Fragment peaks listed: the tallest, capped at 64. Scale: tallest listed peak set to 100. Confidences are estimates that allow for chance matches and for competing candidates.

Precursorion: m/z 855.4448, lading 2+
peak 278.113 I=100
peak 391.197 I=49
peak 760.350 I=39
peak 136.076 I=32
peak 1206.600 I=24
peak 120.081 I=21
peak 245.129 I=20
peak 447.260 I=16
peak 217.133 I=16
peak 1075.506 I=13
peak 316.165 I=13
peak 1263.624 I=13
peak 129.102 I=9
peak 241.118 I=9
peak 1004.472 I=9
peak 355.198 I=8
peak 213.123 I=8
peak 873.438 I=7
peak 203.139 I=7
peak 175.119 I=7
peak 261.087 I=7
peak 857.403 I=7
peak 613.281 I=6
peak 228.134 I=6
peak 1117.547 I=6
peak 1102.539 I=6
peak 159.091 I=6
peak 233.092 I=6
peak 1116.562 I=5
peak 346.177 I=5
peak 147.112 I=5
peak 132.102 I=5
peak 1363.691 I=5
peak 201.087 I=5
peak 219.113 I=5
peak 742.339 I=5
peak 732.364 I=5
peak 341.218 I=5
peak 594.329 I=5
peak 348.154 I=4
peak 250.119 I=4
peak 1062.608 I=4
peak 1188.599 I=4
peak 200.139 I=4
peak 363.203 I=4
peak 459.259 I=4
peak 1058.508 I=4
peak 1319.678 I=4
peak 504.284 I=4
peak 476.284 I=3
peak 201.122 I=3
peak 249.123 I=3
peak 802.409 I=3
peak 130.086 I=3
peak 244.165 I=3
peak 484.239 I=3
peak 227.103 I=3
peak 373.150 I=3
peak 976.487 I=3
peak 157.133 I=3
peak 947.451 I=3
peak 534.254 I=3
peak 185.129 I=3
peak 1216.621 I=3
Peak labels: 132.102: y1 +L; 203.139: y2 +A; 447.260: y4 +PF; 594.329: y5 +F; 1206.600: y10; 1319.678: y11 +L; 278.113: b2 +YN; 391.197: b3 +I; 504.284: b4 +L; 1116.562: b9; 1263.624: b10 +F; 185.129: y2-H2O; 1188.599: y10-H2O; 261.087: b2-NH3; 250.119: a2; 363.203: a3; 476.284: a4; 200.139: int(NI-CO); 217.133: int(FP-CO); 219.113: int(FA); 227.103: int(PE); 228.134: int(NI); 245.129: int(FP); 316.165: int(PFA); 341.218: int(NIL); 355.198: int(PEK); 484.239: int(PEKE); 534.254: int(KEEF); 613.281: int(PEKEE); 760.350: int(PEKEEF); 120.081: immonium F; 136.076: immonium Y
Assignment: YNILPEKEEFPFAL 99%
Mods: none
Formula: C83H120N16O23
Calculated monoisotopic mass: 1708.8712 Da
Precursor mass error: +2.2 ppm
Intensity explained: 72%
Bonds covered: 7 of 13
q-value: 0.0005
Protein match: Alpha-2-macroglobulin (A2M, P01023)
Location: 1330-1343
Termini: one end was not made by the enzyme
Order taken from the database: Y1-N2, P5-E9, P11-F12

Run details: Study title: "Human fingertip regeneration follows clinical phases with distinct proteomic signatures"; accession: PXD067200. Sample species: Homo sapiens. Sample details: material: wound fluid; clinical group: fingertip amputation wound; treatment: silicone finger cap. The digest was prepared with trypsin. Mass spectrometer used: Q Exactive HF.